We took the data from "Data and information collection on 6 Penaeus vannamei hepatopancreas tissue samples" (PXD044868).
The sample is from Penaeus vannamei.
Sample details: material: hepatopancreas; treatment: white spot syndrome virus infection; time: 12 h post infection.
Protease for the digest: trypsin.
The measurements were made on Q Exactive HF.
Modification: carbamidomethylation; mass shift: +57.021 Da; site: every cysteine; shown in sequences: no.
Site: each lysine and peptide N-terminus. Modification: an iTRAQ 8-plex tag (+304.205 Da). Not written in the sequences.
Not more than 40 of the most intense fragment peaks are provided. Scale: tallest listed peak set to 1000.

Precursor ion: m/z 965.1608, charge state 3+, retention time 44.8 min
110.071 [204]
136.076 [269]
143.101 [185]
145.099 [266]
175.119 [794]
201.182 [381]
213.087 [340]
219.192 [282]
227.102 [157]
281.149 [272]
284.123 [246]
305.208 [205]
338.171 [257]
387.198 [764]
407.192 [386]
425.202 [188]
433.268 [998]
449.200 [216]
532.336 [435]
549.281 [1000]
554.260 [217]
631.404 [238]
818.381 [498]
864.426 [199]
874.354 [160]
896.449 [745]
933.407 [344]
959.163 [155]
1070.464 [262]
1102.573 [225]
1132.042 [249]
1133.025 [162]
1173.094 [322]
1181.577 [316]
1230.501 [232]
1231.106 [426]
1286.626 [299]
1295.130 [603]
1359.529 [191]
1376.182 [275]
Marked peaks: {"175.12": "y1+ +R", "549.28": "y5+", "864.43": "y8+ +SLD", "896.45": "y16++", "1132.04": "y21++", "1181.58": "y22++ +V", "1231.11": "y23++ +V", "433.27": "b1+ +Q", "532.34": "b2+ +V", "631.40": "b3+ +V", "1102.57": "b8+", "1173.09": "b19++", "959.16": "precursor-H2O+++"}
Peptide: QVVNQGGDALSREELESLDMAATR
Reliability: fairly confident, 90%
Elemental formula: C112[13C]7H201N36[15N]O44S
Calculated monoisotopic mass: 2892.4554 Da
Precursor error: +1.8 ppm
Backbone bonds with an ion: 7 of 23
Protein: Dystonin (C7M84_001424, A0A423TTR8)
Protein positions: 495-518
Measured neutral mass: 2892.461 Da
Residues whose order the peaks leave open: N4-D8, A9-E16, S17-D19, M20-T23